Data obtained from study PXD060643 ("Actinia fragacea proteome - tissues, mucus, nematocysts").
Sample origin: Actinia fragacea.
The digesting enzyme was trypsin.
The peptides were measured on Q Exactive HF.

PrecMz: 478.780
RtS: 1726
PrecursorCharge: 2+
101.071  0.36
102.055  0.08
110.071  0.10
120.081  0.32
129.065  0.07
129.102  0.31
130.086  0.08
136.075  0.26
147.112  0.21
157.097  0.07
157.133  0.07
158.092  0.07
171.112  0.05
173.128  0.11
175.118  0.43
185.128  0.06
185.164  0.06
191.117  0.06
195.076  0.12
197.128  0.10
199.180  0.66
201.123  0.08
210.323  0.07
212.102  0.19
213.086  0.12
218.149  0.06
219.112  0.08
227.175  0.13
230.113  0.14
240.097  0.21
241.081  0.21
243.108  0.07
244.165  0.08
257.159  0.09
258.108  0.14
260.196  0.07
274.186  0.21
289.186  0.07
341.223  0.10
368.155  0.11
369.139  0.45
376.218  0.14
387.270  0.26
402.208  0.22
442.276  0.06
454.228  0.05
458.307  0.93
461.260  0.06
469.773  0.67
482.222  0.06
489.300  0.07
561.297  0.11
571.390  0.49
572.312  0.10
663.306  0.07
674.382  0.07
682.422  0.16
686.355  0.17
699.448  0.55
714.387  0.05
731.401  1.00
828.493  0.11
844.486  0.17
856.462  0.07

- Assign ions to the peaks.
  175.118 is y1 +R; 274.186 is y2 +V; 387.270 is y3 +I; 458.307 is y4 +A; 571.390 is y5 +I; 699.448 is y6 +Q; 828.493 is y7 +E; 258.108 is b2 +QE; 158.092 is y1-NH3; 257.159 is y2-NH3; 682.422 is y6-NH3; 240.097 is b2-H2O; 241.081 is b2-NH3; 368.155 is b3-H2O; 369.139 is b3-NH3; 482.222 is b4-NH3; 101.071 is a1; 230.113 is a2; 469.773 is precursor-H2O++; 157.133 is IA-CO internal; 185.128 is IA internal; 102.055 is Imm-E

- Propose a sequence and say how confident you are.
  1. QEQIAIVR - 0.99

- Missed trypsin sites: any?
  Missed sites: 0.